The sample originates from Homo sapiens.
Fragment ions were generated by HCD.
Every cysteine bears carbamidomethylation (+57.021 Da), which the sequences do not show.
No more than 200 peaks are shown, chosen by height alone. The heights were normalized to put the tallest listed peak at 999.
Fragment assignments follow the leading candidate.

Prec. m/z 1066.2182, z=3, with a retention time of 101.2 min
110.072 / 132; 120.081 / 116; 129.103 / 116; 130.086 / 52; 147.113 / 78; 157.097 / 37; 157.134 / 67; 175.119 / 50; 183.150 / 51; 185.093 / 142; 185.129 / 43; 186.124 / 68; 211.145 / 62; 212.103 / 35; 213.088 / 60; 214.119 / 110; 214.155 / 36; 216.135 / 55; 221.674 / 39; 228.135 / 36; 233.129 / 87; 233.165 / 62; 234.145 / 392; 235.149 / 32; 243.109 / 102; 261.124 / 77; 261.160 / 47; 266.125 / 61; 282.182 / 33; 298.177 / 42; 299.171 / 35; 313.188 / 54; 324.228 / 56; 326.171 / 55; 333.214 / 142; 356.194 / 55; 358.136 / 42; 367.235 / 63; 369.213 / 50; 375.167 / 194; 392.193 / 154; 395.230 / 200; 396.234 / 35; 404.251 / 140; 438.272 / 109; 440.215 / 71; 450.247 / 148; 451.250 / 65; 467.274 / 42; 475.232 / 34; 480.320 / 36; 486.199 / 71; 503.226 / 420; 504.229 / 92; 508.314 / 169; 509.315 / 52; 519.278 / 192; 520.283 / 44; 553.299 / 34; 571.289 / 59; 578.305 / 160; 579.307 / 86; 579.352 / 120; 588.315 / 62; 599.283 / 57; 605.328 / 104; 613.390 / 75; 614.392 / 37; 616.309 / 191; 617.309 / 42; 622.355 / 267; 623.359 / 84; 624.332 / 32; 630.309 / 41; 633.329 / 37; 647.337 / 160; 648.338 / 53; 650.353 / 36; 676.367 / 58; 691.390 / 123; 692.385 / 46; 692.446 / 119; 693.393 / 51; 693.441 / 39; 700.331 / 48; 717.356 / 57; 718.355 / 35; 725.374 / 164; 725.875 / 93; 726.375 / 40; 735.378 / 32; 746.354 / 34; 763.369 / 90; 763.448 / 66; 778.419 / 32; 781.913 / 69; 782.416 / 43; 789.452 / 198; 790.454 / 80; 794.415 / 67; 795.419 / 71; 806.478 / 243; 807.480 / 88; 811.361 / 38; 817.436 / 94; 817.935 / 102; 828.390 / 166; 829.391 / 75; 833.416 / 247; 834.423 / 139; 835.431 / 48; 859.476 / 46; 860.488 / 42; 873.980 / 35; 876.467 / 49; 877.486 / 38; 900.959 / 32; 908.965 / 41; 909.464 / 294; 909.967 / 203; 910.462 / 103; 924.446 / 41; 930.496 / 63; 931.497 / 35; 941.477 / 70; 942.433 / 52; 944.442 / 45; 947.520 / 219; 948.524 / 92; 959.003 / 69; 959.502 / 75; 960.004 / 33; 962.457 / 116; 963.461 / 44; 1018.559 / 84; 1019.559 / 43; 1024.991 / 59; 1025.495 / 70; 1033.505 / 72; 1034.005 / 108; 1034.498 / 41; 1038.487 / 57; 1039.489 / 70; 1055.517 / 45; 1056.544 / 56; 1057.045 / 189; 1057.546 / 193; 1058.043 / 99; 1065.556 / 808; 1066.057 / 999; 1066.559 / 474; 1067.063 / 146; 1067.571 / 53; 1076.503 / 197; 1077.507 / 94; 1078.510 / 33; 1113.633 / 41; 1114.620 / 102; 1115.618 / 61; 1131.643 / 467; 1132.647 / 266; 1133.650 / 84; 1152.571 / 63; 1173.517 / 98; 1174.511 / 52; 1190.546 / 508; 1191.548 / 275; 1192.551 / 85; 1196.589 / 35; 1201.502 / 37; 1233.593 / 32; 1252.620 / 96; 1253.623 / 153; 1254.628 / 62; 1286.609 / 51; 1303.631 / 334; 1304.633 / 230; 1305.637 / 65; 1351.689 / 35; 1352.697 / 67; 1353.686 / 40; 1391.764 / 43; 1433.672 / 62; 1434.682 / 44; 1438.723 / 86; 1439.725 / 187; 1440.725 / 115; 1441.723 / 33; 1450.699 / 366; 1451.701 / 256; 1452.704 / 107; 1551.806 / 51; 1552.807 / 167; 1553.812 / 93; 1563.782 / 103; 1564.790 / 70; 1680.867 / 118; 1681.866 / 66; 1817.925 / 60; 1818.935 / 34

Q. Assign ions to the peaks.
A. 147.113 [y1] | 234.145 [y2] | 333.214 [y3] | 404.251 [y4] | 519.278 [y5] | 647.337 [y6] | 833.416 [y7] | 962.457 [y8] | 1076.503 [y9] | 1190.546 [y10] | 1303.631 [y11] | 1450.699 [y12] | 1563.782 [y13] | 1033.505 [y17^2+] | 185.129 [b2] | 282.182 [b3] | 369.213 [b4] | 579.352 [b6] | 806.478 [b8] | 1018.559 [b10] | 1131.643 [b11] | 1391.764 [b13] | 129.103 [y1-H2O] | 130.086 [y1-NH3] | 216.135 [y2-H2O] | 630.309 [y6-NH3] | 944.442 [y8-H2O] | 1173.517 [y10-NH3] | 1286.609 [y11-NH3] | 1433.672 [y12-NH3] | 1024.991 [y17-NH3^2+] | 789.452 [b8-NH3] | 1113.633 [b11-H2O] | 1114.620 [b11-NH3] | 157.134 [a2] | 157.097 [int. PS-CO] | 183.150 [int. LP-CO] | 185.093 [int. PS] | 211.145 [int. LP] | 212.103 [int. NP] | 213.088 [int. PD] | 228.135 [int. LN] | 233.129 [int. PY-CO] | 233.165 [int. LF-CO] | 243.109 [int. NQ] | 261.124 [int. PY] | 261.160 [int. LF] | 298.177 [int. LPS] | 324.228 [int. PIL] | 326.171 [int. PDI] | 356.194 [int. NQL] | 358.136 [int. NNE] | 375.167 [int. PYN] | 395.230 [int. LPSP] | 438.272 [int. PILN] | 440.215 [int. LNPD] | 503.226 [int. PYNQ] | 508.314 [int. PSPIL] | 616.309 [int. PYNQL] | 622.355 [int. PSPILN] | 650.353 [int. PILNPD] | 700.331 [int. PDIPYN] | 120.081 [imm. F] | 235.149 [y2 isotope] | 396.234 [int. LPSP isotope] | 504.229 [int. PYNQ isotope] | 509.315 [int. PSPIL isotope] | 520.283 [y5 isotope] | 617.309 [int. PYNQL isotope] | 623.359 [int. PSPILN isotope] | 648.338 [y6 isotope] | 790.454 [b8-NH3 isotope] | 807.480 [b8 isotope] | 834.423 [y7 isotope] | 835.431 [y7 2nd isotope] | 963.461 [y8 isotope] | 1019.559 [b10 isotope] | 1025.495 [y17-NH3^2+ isotope] | 1034.005 [y17^2+ isotope] | 1034.498 [y17^2+ 2nd isotope] | 1077.507 [y9 isotope] | 1078.510 [y9 2nd isotope] | 1115.618 [b11-NH3 isotope] | 1132.647 [b11 isotope] | 1133.650 [b11 2nd isotope] | 1174.511 [y10-NH3 isotope] | 1191.548 [y10 isotope] | 1192.551 [y10 2nd isotope] | 1304.633 [y11 isotope] | 1305.637 [y11 2nd isotope] | 1434.682 [y12-NH3 isotope] | 1451.701 [y12 isotope] | 1452.704 [y12 2nd isotope] | 1564.790 [y13 isotope]

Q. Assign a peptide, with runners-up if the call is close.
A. ALPSPILNPDIPYNQLFINNEWQDAVSK
Match confidence: 0.98
Could also be: none

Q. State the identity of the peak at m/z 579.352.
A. The identity of the m/z 579.352 peak is b6: the first 6 residues (ALPSPI), charge 1+.